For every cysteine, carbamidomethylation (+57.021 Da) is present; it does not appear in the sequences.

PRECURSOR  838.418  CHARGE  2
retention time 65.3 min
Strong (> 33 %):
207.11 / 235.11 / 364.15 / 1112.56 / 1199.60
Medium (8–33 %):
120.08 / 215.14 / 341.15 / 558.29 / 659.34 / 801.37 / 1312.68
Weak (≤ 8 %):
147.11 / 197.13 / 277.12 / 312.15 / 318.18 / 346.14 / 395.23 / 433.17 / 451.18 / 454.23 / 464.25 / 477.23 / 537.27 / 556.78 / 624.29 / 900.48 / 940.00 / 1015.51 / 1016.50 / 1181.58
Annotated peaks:
y(1) 147.11
y(3) 395.23
y(4) 558.29
y(5) 659.34
y(7) 900.48
y(8) 1015.51
y(9) 1112.56
y(9)^2 556.78
y(10) 1199.60
y(11) 1312.68
b(2) 235.11
b(3) 364.15
b(4) 477.23
y(10)-H2O 1181.58
b(3)-H2O 346.14
a(2) 207.11
LT-H2O internal 197.13
LT internal 215.14
FE internal 277.12
PDQ internal 341.15
PDQL internal 454.23
F immonium 120.08
Interpretation: SFEISPDQLTYTFK
Assignment confidence: 0.99
Other contenders: -
Explained intensity: 90% | Cleavages seen: 10 of 13 | Protein match: Putative ABC transporter peptide-binding protein BruAb2_0792 (BruAb2_0792, Q577J8) | Protein positions: 84-97 | Species: Brucella abortus | Stretches of unproven order: S1-F2, Q8-L9, T12-F13

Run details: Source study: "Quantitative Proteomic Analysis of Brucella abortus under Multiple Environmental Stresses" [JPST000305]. Sample: Brucella abortus. Peptides were generated by digestion with trypsin. Source instrument: Q Exactive.